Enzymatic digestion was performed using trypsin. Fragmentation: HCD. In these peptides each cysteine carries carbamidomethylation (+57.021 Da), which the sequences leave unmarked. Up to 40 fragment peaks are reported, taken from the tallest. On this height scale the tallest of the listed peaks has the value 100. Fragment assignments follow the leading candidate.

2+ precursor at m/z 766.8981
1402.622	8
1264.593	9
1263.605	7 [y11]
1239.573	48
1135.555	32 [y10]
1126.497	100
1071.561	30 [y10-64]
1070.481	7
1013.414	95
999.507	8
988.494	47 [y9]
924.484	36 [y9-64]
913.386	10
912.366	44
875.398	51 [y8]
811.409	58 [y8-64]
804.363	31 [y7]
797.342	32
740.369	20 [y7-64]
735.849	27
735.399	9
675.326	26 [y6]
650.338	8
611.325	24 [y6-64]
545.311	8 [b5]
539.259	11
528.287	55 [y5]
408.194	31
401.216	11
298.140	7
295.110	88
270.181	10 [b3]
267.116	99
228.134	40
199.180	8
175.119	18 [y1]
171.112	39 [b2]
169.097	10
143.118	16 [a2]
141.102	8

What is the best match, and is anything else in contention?
AVVQFLAEM[+15.9949]PGQAR, firm
Probably co-isolated: MYILTDEENSYR (2+, m/z 767.35): 295.11 = b2, 408.19 = b3, 539.26 = y4, 797.34 = y6, 912.37 = y7, 1013.41 = y8, 1126.50 = y9